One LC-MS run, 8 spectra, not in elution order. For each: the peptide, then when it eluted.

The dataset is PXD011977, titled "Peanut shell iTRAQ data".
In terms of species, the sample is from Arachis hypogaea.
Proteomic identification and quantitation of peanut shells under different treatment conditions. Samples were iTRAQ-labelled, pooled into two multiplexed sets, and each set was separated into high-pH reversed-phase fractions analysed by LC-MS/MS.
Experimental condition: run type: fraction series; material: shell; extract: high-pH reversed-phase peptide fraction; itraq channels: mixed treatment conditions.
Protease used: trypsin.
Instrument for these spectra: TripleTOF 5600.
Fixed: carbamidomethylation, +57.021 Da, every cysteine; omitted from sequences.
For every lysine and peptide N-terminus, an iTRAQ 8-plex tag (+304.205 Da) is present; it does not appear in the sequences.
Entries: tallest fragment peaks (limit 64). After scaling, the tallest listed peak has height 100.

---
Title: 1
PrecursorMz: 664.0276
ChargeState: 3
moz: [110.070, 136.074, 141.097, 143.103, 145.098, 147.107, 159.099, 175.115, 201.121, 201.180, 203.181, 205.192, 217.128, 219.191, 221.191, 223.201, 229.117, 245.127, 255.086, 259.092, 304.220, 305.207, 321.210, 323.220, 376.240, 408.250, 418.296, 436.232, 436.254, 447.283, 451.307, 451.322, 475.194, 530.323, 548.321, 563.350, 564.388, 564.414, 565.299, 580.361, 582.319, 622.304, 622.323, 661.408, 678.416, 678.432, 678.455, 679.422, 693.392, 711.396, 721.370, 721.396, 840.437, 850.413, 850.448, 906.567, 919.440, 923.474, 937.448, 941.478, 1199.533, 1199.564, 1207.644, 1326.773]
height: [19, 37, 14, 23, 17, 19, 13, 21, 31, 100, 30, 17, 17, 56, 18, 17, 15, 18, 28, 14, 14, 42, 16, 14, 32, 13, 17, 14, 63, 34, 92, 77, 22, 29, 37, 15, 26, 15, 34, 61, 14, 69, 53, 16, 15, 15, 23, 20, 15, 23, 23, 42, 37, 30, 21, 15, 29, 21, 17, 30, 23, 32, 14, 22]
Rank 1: MEGVESFDINLK
Match probability: 99%
Identified fragments: 451.32 (y1), 436.25 (b1), 622.32 (b3), 721.40 (b4), 565.30 (b2), 1199.56 (b8), 850.41 (b5), 919.44 (b6-H2O), 678.46 (y3), 937.45 (b6), 661.41 (y3-NH3), 564.41 (y2), 693.39 (a4), 906.57 (y5)
RT: 38.1 min

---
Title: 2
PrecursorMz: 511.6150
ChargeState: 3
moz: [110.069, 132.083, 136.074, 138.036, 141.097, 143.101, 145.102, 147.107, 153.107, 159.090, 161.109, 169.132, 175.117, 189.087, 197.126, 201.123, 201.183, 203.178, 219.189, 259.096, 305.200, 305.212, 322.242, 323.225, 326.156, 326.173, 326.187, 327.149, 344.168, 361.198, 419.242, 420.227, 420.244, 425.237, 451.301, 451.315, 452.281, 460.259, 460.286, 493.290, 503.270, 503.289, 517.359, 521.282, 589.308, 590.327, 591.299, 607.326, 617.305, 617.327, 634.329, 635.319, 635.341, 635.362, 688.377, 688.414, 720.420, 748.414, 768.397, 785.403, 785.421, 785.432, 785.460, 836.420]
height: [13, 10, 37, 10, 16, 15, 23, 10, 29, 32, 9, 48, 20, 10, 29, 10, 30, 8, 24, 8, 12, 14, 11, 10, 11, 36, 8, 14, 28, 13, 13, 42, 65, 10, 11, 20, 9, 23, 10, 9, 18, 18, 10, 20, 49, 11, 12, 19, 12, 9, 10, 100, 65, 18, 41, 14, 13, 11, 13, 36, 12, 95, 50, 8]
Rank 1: DTNIPVEVWR
Match probability: 99%
Identified fragments: 785.43 (y6), 635.34 (b3), 420.24 (b1), 589.31 (y4), 688.38 (y5), 326.17 (internal PVE), 159.09 (Imm-W), 344.17 (y2-NH3), 460.26 (y3), 175.12 (y1), 521.28 (b2), 607.33 (a3), 503.27 (b2-H2O), 305.21 (tag ion), 768.40 (y6-NH3), 720.42 (a4), 361.20 (y2), 748.41 (b4), 425.24 (internal PVEV), 493.29 (a2), 617.33 (b3-H2O)
RT: 24.9 min

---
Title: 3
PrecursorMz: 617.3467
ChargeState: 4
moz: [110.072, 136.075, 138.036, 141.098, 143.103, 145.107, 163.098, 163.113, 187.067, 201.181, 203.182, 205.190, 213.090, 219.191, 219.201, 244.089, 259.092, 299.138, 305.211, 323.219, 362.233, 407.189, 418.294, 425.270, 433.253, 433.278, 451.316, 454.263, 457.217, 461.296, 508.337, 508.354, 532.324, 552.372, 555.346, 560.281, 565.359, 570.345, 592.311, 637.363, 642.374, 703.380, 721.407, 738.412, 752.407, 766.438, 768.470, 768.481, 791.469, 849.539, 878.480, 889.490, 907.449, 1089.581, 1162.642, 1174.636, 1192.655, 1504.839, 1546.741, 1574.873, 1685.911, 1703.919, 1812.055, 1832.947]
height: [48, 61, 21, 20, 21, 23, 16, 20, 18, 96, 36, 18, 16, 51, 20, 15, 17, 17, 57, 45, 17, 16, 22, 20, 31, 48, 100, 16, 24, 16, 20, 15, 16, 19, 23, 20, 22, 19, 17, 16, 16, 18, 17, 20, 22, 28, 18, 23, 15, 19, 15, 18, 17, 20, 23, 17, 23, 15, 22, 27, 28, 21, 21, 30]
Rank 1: IHVNPPETVNPDPSTLK
Match probability: 99%
Identified fragments: 451.32 (y1), 305.21 (tag ion), 110.07 (Imm-H), 1192.66 (b8), 555.35 (b2), 418.29 (b1), 425.27 (y5++), 849.54 (y5), 768.47 (b4), 703.38 (b10++), 1174.64 (b8-H2O), 637.36 (b9-H2O++), 1504.84 (y11)
RT: 18.9 min

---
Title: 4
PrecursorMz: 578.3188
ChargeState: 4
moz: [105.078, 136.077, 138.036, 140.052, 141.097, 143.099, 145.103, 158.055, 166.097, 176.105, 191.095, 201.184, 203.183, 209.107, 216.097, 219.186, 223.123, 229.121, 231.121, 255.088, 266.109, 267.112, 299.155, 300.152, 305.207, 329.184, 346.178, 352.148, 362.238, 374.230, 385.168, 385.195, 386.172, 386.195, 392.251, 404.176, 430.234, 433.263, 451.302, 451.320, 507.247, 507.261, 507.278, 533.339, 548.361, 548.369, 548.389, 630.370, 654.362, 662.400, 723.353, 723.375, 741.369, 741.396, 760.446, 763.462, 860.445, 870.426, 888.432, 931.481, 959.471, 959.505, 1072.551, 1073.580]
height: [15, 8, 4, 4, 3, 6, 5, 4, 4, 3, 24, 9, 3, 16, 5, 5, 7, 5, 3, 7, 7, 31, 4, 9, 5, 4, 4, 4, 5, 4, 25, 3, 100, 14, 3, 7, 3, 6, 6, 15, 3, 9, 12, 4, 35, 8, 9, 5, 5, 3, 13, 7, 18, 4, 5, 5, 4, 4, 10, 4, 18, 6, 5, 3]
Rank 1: SDFSFALFTGGLTNPK
Match probability: 99%
Identified fragments: 741.37 (b4), 959.47 (b6), 451.32 (y1), 723.35 (b4-H2O), 507.28 (b2), 888.43 (b5), 548.37 (y2), 763.46 (y4), 1072.55 (b7), 870.43 (b5-H2O), 860.45 (a5), 931.48 (a6), 392.25 (b1)
RT: 49.3 min

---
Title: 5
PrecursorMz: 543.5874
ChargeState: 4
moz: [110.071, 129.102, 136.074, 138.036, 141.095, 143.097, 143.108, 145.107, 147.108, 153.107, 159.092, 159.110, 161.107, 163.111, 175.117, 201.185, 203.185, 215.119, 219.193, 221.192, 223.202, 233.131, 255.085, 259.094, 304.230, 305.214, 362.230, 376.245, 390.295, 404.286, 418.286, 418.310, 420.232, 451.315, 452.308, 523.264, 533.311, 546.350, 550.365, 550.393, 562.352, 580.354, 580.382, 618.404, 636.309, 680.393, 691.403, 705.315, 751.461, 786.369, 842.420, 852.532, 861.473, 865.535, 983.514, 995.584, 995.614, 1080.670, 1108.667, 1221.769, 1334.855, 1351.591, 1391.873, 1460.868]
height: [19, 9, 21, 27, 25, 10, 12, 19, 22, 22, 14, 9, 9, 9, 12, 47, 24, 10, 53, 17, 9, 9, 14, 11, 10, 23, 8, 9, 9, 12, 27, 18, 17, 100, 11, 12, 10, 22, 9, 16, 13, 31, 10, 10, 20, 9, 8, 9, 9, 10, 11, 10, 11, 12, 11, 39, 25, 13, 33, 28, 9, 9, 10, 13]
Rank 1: KEELLLGSIEK
Match probability: 99%
Identified fragments: 451.32 (y1), 995.58 (b3), 1108.67 (b4), 580.35 (y2), 1221.77 (b5), 562.35 (y2-H2O), 1460.87 (b8-H2O), 1391.87 (b7), 1334.86 (b6)
RT: 25.8 min

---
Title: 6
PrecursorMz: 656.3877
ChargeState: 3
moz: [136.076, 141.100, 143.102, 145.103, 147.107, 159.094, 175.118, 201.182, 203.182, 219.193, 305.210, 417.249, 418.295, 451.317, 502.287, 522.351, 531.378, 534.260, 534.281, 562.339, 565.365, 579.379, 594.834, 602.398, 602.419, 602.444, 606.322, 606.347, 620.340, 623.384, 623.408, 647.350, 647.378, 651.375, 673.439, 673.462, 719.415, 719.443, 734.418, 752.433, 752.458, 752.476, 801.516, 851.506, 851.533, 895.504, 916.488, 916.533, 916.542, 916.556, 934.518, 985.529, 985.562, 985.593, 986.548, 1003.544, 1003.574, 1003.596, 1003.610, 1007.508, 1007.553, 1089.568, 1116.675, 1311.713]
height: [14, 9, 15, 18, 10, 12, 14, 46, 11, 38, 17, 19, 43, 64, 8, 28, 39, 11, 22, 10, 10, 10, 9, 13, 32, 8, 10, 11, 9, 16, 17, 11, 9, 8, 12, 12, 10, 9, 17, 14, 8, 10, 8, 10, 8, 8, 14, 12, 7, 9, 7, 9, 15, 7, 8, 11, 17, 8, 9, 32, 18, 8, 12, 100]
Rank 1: LIAAQDSLVETAK
Match probability: 99%
Identified fragments: 451.32 (y1), 418.30 (b1), 531.38 (b2), 602.42 (b3), 522.35 (y2), 417.25 (y5-H2O++), 1003.57 (b7), 623.41 (y3), 985.56 (b7-H2O), 752.43 (y4), 1116.68 (b8), 673.46 (b4), 851.51 (y5), 986.55 (b7-NH3), 801.52 (b5), 916.54 (b6)
RT: 29.0 min

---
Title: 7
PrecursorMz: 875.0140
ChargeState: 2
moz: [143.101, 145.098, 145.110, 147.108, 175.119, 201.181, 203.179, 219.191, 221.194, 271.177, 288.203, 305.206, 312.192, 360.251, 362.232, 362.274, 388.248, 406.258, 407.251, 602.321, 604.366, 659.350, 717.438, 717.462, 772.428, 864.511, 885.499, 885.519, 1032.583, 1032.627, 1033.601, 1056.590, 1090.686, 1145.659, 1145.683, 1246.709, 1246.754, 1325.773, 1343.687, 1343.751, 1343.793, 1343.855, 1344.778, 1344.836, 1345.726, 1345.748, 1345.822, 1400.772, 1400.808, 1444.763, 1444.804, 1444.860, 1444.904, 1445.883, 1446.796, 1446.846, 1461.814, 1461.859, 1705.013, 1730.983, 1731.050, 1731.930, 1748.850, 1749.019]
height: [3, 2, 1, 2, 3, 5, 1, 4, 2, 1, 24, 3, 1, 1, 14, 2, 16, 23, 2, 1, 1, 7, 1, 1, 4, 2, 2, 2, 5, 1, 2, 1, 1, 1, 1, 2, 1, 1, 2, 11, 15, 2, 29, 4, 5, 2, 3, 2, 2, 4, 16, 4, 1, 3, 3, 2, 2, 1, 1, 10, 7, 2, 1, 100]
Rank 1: TPTLFLLGAQDLR
Match probability: 99%
Identified fragments: 1749.02 (precursor), 288.20 (y2), 406.26 (b1), 1444.80 (b11-NH3), 1343.75 (y12), 659.35 (y6), 1032.58 (y9), 772.43 (y7), 175.12 (y1), 864.51 (b5), 1461.81 (b11), 1246.71 (y11), 885.52 (y8), 271.18 (y2-NH3), 1090.69 (b7), 1145.66 (y10), 1325.77 (y12-H2O), 604.37 (b3), 312.19 (internal PTL), 602.32 (y5), 717.44 (b4)
RT: 44.8 min

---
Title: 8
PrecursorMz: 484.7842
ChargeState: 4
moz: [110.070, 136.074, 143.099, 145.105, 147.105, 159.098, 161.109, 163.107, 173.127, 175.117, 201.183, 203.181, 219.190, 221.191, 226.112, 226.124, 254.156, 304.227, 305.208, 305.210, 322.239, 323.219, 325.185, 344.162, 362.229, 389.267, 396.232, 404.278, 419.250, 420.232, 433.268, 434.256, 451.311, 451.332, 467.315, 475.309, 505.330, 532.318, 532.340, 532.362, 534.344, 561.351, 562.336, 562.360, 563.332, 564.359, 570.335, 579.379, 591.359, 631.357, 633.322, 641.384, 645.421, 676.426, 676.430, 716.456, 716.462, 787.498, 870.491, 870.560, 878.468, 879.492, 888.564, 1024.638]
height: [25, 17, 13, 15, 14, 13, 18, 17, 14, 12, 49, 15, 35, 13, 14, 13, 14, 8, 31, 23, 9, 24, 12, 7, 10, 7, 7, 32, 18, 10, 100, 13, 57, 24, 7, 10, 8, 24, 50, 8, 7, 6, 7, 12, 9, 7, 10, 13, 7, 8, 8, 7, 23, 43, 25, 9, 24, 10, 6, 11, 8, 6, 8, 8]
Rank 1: QVIAATVASDPQK
Match probability: 99%
Identified fragments: 433.27 (b1), 532.34 (b2), 676.43 (y3), 716.46 (b4), 645.42 (b3), 579.38 (y2), 787.50 (b5), 396.23 (y4++)
RT: 16.2 min